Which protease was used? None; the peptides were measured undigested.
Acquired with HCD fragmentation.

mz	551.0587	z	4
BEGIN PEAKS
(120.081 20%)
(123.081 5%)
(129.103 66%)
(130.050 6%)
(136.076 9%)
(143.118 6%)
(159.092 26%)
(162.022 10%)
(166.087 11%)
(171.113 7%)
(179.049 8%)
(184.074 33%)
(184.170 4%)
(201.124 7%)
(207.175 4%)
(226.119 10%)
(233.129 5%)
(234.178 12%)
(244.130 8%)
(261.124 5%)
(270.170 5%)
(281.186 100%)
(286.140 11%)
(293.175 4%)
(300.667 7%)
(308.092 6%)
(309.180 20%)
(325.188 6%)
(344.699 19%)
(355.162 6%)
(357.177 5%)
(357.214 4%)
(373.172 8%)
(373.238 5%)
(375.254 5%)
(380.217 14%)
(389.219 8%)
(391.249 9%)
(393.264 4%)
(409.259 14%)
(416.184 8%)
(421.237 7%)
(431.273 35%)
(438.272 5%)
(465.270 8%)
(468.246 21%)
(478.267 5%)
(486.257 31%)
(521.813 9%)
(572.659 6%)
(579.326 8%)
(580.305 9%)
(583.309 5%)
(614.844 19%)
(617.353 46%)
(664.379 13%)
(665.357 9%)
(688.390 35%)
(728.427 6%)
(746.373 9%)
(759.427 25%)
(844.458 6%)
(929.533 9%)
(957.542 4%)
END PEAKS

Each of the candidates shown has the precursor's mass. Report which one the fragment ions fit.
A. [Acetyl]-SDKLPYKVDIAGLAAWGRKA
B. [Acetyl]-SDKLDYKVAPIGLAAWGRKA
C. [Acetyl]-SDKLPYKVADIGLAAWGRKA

C = [Acetyl]-SDKLPYKVADIGLAAWGRKA. Count of matched b and y ions: 20 for A, 16 for B and 23 for C.

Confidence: 99%
Annotation:
- 130.050: b1
- 136.076: Y immonium
- 143.118: int. VA-28
- 159.092: W immonium
- 171.113: int. VA
- 201.124: y2-17
- 233.129: int. PY-28
- 244.130: int. DK
- 261.124: int. PY
- 286.140: int. VAD
- 300.667: y5-17^2
- 309.180: y5^2
- 325.188: b8^3
- 344.699: y6^2
- 355.162: b3-18
- 357.177: int. ADIG
- 357.214: int. DKL
- 373.172: b3
- 380.217: y7^2
- 389.219: int. PYK
- 431.273: y4
- 465.270: y9^2
- 468.246: b4-18
- 478.267: b8-18^2
- 486.257: b4
- 521.813: y10^2
- 572.659: y16^3
- 579.326: y11^2
- 580.305: b10^2
- 583.309: b5
- 614.844: y12^2
- 617.353: y5
- 664.379: y13^2
- 665.357: b12^2
- 688.390: y6
- 728.427: y14^2
- 746.373: b6
- 759.427: y7
- 929.533: y9